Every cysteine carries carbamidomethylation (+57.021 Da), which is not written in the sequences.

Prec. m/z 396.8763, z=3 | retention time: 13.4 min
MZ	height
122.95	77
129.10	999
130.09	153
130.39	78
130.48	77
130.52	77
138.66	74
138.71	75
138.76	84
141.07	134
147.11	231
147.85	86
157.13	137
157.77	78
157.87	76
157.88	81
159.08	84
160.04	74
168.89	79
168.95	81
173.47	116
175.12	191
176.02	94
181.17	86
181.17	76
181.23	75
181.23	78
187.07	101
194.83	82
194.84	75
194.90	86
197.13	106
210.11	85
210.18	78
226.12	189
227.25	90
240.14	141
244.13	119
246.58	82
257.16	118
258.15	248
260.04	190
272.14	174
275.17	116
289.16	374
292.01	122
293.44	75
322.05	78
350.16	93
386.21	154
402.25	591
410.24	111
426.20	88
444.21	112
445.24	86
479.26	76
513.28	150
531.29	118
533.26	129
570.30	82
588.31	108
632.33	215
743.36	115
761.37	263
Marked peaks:
147.11	y1+
275.17	y2+
533.26	y4+
632.33	y5+
761.37	y6+
445.24	y7++
129.10	y1-H2O+
130.09	y1-NH3+
257.16	y2-H2O+
258.15	y2-NH3+
386.21	y3-H2O+
743.36	y6-H2O+
410.24	b4-H2O+
157.13	a2+
444.21	internal ADKE
Shortlist:
  LADKEVEEQK - firm
PTMs: none
Elemental formula: C50H85N13O20
Matched intensity: 36%
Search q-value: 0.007
Source protein: SPFH domain / Band 7 family protein (KsCSTR_06150, Q1PZW6)
Protein positions: 218-227

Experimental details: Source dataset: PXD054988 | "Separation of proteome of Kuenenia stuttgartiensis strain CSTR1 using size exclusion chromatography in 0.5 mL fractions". Source species: Candidatus Kuenenia stuttgartensis. Recorded for this sample: run type: fraction series; strain: CSTR1; material: cell extract; extract: size exclusion fraction F4 (0.5 mL); fraction: F4. The enzyme used for digestion was trypsin. These are HCD spectra acquired on Orbitrap Fusion.